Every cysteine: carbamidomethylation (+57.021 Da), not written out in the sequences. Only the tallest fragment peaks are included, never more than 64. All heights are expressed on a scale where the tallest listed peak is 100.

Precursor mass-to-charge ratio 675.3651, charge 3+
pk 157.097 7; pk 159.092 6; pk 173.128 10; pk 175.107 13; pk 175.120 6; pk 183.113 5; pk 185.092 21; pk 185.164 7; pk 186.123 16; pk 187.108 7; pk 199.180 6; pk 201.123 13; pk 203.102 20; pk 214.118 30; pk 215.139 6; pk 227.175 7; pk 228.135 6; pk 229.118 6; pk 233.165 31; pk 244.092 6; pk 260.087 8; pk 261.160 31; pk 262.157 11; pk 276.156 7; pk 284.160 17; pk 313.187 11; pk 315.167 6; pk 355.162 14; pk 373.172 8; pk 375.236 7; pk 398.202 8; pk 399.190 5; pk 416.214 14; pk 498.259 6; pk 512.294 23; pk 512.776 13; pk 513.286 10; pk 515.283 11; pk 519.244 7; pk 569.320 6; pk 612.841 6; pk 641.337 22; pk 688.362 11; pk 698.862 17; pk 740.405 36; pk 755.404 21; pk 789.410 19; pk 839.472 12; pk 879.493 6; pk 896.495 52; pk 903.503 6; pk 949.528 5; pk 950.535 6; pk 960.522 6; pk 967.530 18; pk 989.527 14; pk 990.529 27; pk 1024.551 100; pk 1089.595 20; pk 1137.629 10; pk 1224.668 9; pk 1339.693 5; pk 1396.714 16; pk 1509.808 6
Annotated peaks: 1024.55 y_10, 896.50 y_8, 740.41 y_6, 214.12 int(VN), 512.29 y_4, 641.34 y_5, 185.09 b_2-H2O, 755.40 y_15²⁺, 203.10 b_2, 967.53 y_9, 698.86 y_14²⁺, 284.16 b_3-H2O, 186.12 int(VN-CO), 1396.71 y_14, 416.21 b_4, 512.78 y_10²⁺, 175.11 a_2, 201.12 int(TV), 839.47 y_7, 313.19 int(VNV), 515.28 b_5, 1137.63 y_11, 173.13 int(TV-CO), 1224.67 y_12, 373.17 int(LGDS), 260.09 int(GDS), 398.20 b_4-H2O, 375.24 y_3, 157.10 int(GV), 498.26 b_5-NH3, 175.12 y_1, 612.84 y_12²⁺, 950.54 y_9-H2O iso1, 229.12 int(VE), 315.17 int(TVN), 569.32 y_11²⁺, 1509.81 y_15, 228.14 int(AGV), 949.53 y_9-H2O, 399.19 b_4-NH3, 183.11 int(TV-H2O), 1339.69 y_13
Assignment: TTVNVLGDSIGAGVVEHLSR
Match confidence: secure
PTMs: none; Monoisotopic mass: 2023.0698 Da; Error: +1.8 ppm; Matched intensity: 71%; Backbone bonds with an ion: 16 of 19; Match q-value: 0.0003; Residues the ladder does not order: V3-N4, L18-S19

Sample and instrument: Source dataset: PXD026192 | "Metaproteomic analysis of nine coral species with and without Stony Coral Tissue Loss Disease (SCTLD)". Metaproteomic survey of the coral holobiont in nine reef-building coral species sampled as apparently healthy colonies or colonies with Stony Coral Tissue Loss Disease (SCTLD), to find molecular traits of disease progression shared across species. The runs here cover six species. Experimental condition: organism: Dichocoenia stokesii; material: coral nubbin (tissue with skeleton). The digest was prepared with trypsin. Instrument used: Orbitrap Fusion Lumos.